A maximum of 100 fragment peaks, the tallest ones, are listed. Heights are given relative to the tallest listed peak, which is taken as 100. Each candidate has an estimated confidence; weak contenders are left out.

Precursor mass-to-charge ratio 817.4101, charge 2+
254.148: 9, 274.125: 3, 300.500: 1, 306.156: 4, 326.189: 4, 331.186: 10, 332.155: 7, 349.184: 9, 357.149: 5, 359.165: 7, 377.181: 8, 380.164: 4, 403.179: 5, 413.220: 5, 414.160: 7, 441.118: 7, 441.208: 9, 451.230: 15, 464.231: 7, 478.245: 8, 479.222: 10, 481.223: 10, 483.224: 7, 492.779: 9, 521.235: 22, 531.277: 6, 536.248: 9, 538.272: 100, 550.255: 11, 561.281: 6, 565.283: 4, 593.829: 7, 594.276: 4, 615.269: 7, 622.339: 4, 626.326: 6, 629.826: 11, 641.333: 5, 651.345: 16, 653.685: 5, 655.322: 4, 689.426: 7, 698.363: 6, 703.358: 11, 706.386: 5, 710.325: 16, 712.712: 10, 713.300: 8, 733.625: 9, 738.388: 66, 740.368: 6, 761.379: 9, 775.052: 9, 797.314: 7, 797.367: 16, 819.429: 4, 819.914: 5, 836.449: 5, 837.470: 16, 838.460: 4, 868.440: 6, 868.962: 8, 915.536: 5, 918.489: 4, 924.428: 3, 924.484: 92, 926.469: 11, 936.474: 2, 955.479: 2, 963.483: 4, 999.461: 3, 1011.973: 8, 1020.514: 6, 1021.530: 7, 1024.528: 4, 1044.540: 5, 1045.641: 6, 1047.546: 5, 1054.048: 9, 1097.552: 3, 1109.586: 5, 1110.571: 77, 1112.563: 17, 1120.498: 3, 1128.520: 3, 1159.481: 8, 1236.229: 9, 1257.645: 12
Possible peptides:
#1 AGTFFWSVSIPHER | high, 99%
PTMs: none
Chemical formula: C77H108N20O20
Cleavages seen: 7 of 13
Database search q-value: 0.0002
From protein: Autotaxin (Enpp2, Q9R1E6)
Protein positions: 270-283
Species: Mus musculus
Order taken from the database: A1-F4, P11-R14
Assigned peaks: a4 349.184; b4-H2O 359.165; b4 377.181; int. FFW 481.223; y4 538.272; y5 651.345; b6 710.325; y6 738.388; b7 797.367; y7 837.470; y8 924.484; y9 1110.571; y10 1257.645

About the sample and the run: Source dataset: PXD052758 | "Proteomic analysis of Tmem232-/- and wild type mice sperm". organism=Mus musculus. Experimental condition: material: sperm from caudal epididymis; time: 8 weeks old; multiplexed genotypes: Tmem232 knockout and wild type. Proteins were proteolysed with trypsin. The instrument in this experiment was timsTOF Pro. Note that fragments of known charge are reported as if singly charged.